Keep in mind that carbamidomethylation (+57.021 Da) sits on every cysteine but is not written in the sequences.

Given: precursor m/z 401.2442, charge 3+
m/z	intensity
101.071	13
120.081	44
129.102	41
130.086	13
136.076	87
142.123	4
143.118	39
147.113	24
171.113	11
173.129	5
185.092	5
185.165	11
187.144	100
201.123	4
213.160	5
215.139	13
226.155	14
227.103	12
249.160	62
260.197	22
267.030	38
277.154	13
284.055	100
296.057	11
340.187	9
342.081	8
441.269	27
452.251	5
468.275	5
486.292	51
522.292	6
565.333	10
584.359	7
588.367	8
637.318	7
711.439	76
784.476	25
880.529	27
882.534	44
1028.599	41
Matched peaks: y1-H2O 129.102, y1-NH3 130.086, immonium Y 136.076, y1 147.113, a2 187.144, b2 215.139, y2 260.197, int(PEI) 340.187, int(PKPE) 452.251, y4 486.292, int(PKPEI) 565.333, y6 711.439
Top hit: TLYIPKPEIK
Certainty: 0.99
Mods: none; Error: -0.9 ppm; Intensity explained: 43%; Species: Danio rerio

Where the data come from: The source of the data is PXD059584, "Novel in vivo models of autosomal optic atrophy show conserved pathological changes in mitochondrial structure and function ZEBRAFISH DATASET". The sample under study is from Danio rerio. Sample details: material: larval heads. Peptides were produced with trypsin as the protease. The peptides were measured on Q Exactive. The peak lists were processed by MaxQuant, which moves fragments of known charge to their 1+ m/z.